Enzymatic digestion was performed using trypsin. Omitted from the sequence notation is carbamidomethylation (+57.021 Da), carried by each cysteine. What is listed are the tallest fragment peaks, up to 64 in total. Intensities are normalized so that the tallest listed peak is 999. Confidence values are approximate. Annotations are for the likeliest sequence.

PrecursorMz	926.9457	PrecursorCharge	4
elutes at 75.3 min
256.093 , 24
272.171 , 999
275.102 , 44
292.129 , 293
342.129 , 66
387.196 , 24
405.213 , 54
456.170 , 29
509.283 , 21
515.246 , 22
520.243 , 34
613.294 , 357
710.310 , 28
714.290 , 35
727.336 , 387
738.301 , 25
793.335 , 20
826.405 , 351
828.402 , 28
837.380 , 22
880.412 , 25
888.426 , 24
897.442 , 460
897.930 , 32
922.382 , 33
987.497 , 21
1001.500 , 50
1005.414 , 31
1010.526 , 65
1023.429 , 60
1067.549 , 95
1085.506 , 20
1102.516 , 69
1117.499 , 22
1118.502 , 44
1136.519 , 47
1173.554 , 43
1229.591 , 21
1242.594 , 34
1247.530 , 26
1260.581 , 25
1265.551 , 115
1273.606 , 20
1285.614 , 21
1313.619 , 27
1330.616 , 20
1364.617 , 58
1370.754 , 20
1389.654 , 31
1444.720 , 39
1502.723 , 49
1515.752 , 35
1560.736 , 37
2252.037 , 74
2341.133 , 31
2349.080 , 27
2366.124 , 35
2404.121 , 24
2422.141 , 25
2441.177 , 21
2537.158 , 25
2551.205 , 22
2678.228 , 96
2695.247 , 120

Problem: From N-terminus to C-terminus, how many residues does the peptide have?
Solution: Its length is 34 residues.

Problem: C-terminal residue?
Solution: Residue: arginine (R).

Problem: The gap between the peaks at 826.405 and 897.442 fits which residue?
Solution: The gap is 71.037, which matches alanine (A), residue mass 71.037.

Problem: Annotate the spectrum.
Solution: {"y2": 272.17, "y8": 897.44, "y6": 727.34, "y5": 613.29, "y7": 826.41, "b2": 292.13, "b25": 2695.25, "b11": 1265.55, "b25-NH3": 2678.23, "y10": 1067.55, "b20": 2252.04, "internal-PED": 342.13, "y9": 1010.53, "b9": 1023.43, "b12": 1364.62, "b3": 405.21, "b10": 1136.52, "b10-H2O": 1118.50, "b2-NH3": 275.10, "b4": 520.24, "b8": 922.38, "b9-H2O": 1005.41, "y22": 2341.13, "internal-NPED": 456.17, "y6-NH3": 710.31, "b23-NH3 2+": 1260.58, "y8-NH3": 880.41, "b23": 2537.16, "b22": 2422.14, "y3": 387.20, "b16-H2O 2+": 888.43, "b22-H2O": 2404.12, "b7": 793.34}

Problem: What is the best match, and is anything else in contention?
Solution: YQIDGSEETIEVATTRPETMLGDTGIAVNPEDPR (0.99)

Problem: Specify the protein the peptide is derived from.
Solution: Valine--tRNA ligase, mitochondrial (SMACR_05409, A0A8S8ZMW2), residues 348 to 381.

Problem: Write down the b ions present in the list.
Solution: b2, b3, b4, b7, b8, b9, b10, b11, b12, b20, b22, b23 and b25.

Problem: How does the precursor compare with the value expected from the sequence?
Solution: The m/z should be 926.9454 in theory, so the error is +0.4 ppm.